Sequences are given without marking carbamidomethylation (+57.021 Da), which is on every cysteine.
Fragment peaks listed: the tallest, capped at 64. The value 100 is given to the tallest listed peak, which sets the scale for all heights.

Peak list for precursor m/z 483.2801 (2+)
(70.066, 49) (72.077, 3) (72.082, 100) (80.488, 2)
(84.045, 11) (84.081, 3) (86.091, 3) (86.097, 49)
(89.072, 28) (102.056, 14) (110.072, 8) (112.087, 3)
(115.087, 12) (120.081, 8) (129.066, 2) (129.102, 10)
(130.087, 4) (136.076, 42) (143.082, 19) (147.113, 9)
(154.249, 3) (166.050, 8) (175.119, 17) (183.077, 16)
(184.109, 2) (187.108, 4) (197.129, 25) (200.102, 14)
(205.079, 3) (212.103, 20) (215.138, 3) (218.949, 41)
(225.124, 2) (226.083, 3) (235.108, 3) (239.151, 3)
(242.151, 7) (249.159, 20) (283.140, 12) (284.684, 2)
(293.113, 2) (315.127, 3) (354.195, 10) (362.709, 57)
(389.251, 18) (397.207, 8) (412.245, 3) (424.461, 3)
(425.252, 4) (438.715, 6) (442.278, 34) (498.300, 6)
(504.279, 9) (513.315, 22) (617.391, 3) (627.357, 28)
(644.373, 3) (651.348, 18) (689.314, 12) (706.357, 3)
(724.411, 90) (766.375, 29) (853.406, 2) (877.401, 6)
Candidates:
- AAVPNAPGLR - almost certain
Modified residues: none
Elemental formula: C42H72N14O12
Calculated monoisotopic mass: 964.5454 Da
Error: +0.2 ppm
Share of listed intensity explained: 58%
Bonds covered: 6 of 9
Source protein: Heat shock protein 75 kDa, mitochondrial (Trap1, A1Z6L9)
Species: Drosophila melanogaster
Neutral mass: 964.546 Da
Labelled peaks: {"70.066": "imm(P)", "72.082": "imm(V)", "86.097": "imm(L/I)", "112.087": "imm(R-NH3)", "115.087": "a2", "143.082": "b2", "175.119": "y1", "184.109": "internal PN-CO", "197.129": "internal VP", "212.103": "internal PN", "242.151": "b3", "283.140": "internal PNA", "354.195": "y7-NH3 2+", "362.709": "y7 2+", "412.245": "y8 2+", "425.252": "y4-NH3", "442.278": "y4", "513.315": "y5", "627.357": "y6", "724.411": "y7"}
Probably co-isolated: AQDFDTLR, charge 2, m/z 483.24; its peaks: b2 200.102, y3 389.251, y4 504.279, y5 651.348, y6 766.375

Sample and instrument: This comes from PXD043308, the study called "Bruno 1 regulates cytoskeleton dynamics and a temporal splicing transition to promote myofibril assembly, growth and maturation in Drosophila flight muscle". Taxonomy: Drosophila melanogaster. Conditions of this sample: material: flight muscle. Digested with trypsin. Peptides were fragmented with HCD and the spectra were recorded on Q Exactive HF.